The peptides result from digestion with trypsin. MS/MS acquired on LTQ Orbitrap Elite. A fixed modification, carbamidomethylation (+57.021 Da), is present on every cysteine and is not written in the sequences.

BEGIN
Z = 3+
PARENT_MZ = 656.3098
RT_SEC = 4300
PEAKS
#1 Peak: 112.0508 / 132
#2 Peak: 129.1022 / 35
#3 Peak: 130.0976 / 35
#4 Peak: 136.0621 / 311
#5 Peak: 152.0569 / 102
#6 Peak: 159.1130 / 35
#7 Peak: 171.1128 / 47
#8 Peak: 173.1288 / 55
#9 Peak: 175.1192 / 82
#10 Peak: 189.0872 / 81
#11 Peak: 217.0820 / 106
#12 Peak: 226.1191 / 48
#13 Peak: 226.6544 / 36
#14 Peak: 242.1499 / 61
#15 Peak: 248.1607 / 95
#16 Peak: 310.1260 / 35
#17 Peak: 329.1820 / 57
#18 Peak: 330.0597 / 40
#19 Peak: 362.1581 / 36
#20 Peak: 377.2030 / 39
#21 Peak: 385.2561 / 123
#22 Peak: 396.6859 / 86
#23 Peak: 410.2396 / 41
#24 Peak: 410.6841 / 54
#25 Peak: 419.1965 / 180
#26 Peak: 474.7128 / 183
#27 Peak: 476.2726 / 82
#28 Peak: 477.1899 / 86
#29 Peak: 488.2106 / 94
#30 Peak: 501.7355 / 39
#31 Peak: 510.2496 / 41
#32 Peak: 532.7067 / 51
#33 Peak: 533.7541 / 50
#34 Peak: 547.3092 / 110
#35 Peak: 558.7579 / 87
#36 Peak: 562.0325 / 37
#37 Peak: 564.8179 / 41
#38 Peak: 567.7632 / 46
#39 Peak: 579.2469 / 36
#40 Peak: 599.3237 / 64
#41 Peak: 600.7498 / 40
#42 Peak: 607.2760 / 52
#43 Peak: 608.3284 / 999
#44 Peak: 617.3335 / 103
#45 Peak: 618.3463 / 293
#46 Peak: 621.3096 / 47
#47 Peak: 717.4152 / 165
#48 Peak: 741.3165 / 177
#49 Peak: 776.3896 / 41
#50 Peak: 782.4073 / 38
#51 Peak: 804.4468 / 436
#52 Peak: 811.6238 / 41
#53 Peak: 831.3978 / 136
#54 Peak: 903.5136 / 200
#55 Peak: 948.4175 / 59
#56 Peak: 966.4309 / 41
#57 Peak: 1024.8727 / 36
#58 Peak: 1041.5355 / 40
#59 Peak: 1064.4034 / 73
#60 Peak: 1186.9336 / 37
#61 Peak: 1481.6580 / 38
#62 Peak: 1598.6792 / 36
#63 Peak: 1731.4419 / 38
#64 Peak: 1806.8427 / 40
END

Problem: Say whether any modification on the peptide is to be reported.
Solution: Yes. Modification entry: phosphorylation on S7.

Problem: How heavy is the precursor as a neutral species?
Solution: 1965.908 Da; that is (m/z − 1.00728) times 3.

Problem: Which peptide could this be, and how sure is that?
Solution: SEDRPSS(ph)PQVSVAAVETK
Reliability: 90%
Other candidates: SEDRPS(ph)SPQVSVAAVETK (prob. 5%)

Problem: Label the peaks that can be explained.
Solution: 129.1022 = y_1-H2O | 189.0872 = a_2 | 217.0820 = b_2 | 242.1499 = VAA internal | 248.1607 = y_2 | 329.1820 = SVAA internal | 377.2030 = y_3 | 476.2726 = y_4 | 488.2106 = b_4 | 532.7067 = b_9^2 | 547.3092 = y_5 | 564.8179 = y_11^2 | 599.3237 = y_12-H3PO4^2 | 618.3463 = y_6 | 717.4152 = y_7 | 741.3165 = b_7-H3PO4 | 804.4468 = y_8 | 903.5136 = y_9 | 966.4309 = b_9-H3PO4 | 1064.4034 = b_9

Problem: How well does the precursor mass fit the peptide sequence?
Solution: By calculation the m/z is 656.3088, which means an error of +1.6 ppm.

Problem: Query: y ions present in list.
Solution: y2, y3, y4, y5, y6, y7, y8, y9 and y11.